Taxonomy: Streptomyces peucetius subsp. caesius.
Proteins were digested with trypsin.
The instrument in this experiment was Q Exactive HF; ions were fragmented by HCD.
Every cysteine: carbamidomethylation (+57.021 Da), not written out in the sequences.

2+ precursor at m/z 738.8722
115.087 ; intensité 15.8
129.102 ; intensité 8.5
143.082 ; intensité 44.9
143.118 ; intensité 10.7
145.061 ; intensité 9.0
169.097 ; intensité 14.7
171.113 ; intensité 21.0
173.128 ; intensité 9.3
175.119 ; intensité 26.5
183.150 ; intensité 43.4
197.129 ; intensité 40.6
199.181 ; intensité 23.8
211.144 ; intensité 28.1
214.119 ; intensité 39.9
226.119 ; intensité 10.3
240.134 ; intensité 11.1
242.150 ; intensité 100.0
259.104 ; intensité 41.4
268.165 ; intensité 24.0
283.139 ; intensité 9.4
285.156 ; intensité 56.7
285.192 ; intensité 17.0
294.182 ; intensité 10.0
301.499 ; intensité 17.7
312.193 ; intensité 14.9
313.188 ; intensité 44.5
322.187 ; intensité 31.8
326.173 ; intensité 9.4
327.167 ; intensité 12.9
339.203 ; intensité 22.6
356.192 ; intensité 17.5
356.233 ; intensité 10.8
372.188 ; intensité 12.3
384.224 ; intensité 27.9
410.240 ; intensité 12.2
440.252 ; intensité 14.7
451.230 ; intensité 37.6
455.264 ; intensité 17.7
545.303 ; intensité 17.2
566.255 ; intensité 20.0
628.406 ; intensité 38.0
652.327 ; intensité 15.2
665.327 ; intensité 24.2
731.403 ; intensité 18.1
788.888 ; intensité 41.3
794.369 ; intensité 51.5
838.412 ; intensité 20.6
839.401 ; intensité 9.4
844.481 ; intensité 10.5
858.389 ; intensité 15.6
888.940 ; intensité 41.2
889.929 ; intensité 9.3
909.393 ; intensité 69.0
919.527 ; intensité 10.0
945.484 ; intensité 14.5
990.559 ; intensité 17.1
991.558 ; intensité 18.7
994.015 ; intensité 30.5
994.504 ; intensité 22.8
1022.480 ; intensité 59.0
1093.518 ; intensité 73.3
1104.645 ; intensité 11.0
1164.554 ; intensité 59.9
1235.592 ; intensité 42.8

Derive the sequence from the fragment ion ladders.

The precursor has m/z 738.8722 and charge 2+, which gives a neutral mass of 1475.730 Da.

Start at 19.018 (water plus a proton) and follow the y series from the C-terminus:
y1 175.119: +156.101 = R
y2 322.187: +147.068 = F
y3 451.230: +129.043 = E
y4 566.255: +115.025 = D
y5 665.327: +99.072 = V
y6 794.369: +129.042 = E
y7 909.393: +115.024 = D
y8 1022.480: +113.087 = L/I
y9 1093.518: +71.038 = A
y10 1164.554: +71.036 = A
y11 1235.592: +71.038 = A
From the end of the y ladder to the whole peptide (MH+): 241.15 = a mass that would fit L/I + Q

b series from the N-terminal end, starting value H+ (1.007):
b2 143.082: +142.075 = a gap consistent with A + A
b3 242.150: +99.068 = V
b4 313.188: +71.038 = A
b5 384.224: +71.036 = A
b6 455.264: +71.040 = A

So far the sequence reads <gap 142.075>VAAALDEVDEFR, with masses in place of the unread parts. L stands for leucine or isoleucine, which have the same mass.

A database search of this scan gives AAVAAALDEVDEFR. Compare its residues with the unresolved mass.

142.075: AA, 142.074 by calculation
Peptide mass: 1475.726 Da (calculated).

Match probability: 99%
Peak identities: 175.119 is y_1; 322.187 is y_2; 451.230 is y_3; 566.255 is y_4; 665.327 is y_5; 794.369 is y_6; 909.393 is y_7; 1022.480 is y_8; 1093.518 is y_9; 1164.554 is y_10; 1235.592 is y_11; 143.082 is b_2; 242.150 is b_3; 313.188 is b_4; 384.224 is b_5; 455.264 is b_6; 115.087 is a_2; 285.192 is a_4; 143.118 is AV-CO internal; 171.113 is AV internal; 214.119 is AAA internal